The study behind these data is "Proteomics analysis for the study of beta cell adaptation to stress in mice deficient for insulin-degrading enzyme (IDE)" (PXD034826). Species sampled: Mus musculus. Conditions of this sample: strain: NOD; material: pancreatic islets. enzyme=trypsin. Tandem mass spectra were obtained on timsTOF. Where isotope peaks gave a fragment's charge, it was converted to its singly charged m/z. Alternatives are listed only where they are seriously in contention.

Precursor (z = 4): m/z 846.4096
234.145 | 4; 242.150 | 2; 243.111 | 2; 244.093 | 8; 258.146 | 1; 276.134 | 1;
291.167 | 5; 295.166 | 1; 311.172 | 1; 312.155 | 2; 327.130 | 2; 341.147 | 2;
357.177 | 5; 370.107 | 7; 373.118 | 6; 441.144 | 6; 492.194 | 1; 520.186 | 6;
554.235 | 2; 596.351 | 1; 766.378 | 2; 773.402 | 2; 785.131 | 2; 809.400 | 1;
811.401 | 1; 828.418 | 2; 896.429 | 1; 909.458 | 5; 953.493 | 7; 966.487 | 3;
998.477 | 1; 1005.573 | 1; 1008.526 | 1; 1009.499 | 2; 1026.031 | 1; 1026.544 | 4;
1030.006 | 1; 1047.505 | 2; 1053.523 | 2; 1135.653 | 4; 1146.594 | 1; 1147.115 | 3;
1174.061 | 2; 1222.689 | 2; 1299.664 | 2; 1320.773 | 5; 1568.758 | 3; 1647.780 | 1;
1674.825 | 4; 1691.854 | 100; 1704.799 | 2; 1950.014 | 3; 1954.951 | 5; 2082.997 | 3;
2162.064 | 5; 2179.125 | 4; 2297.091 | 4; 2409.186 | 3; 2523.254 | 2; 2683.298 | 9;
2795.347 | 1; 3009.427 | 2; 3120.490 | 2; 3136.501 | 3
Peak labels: y2+ 234.145, b3+ 357.177, y20+++ 766.378, y14++ 809.400, y8+ 909.458, y9+ 1008.526, y26+++ 1009.499, y11+ 1299.664, y27-H2O++ 1568.758, y15+ 1704.799, y17+ 1954.951, y20+ 2297.091, y22+ 2523.254, y23+ 2683.298, y26-NH3+ 3009.427, y27-H2O+ 3136.501
Peptide: DIQNTQC[+57.0215]LLNVEHLSASC[+57.0215]PH[+57.0215]VTLQFADSK
Confidence: 0.25
Also possible: DIQNTQC[+57.0215]LLNVEHLSASC[+57.0215]PHVTLQFAD[+57.0215]SK, 0.05
Positional isomers that this scan does not fully resolve.
Precursor neutral mass: 3381.609 Da